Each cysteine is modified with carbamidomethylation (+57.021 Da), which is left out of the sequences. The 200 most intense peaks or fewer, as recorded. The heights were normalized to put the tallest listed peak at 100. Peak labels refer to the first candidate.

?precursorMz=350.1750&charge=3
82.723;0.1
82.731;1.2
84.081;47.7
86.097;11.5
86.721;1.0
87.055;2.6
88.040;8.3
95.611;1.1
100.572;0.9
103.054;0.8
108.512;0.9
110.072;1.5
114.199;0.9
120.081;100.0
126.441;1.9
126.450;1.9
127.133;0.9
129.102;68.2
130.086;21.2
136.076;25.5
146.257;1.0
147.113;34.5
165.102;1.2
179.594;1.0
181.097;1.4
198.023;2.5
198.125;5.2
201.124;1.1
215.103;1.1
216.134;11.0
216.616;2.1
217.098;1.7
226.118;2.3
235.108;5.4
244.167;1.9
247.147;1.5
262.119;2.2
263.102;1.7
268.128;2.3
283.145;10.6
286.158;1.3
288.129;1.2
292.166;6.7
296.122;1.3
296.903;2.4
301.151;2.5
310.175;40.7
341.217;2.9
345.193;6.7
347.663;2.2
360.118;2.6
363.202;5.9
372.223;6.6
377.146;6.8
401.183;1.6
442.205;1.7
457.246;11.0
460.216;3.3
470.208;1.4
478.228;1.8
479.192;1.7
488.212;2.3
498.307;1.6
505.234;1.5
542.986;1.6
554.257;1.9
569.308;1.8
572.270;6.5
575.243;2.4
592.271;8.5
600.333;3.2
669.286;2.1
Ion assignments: 147.11: y1; 310.18: y2; 457.25: y3; 572.27: y4; 216.13: b2; 363.20: b3; 592.27: b5; 129.10: y1-H2O; 130.09: y1-NH3; 292.17: y2-H2O; 554.26: y4-H2O; 669.29: y5-NH3; 198.13: b2-H2O; 345.19: b3-H2O; 460.22: b4-NH3; 575.24: b5-NH3; 288.13: b5-NH3^2; 235.11: int DF-CO; 262.12: int FN; 263.10: int DF; 377.15: int FND; 84.08: immonium K-NH3; 87.06: immonium N; 88.04: immonium D; 120.08: immonium F; 136.08: immonium Y
Call: SKFNDFYK
Estimated confidence: 99%
Modifications: none
Explained intensity: 82%
Bond coverage: 6 of 7
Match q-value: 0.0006
Protein match: DNA ligase (SMACR_00082, A0A8S8ZKB7)
Residues: 207-214
Precursor neutral mass: 1047.503 Da

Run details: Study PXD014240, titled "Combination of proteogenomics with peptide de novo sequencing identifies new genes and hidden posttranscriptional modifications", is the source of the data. Material from Sordaria macrospora was analysed. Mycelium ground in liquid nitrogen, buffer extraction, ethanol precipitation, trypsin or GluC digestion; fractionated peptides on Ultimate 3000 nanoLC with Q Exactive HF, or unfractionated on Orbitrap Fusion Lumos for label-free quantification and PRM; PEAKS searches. Recorded for this sample: strain: R19027 (wild type); genotype: wild type; genome: PRJNA391581; material: mycelium; time: 7 days; medium: BMM liquid medium; method: trypsin digestion, pH 8. Protein cleavage by trypsin.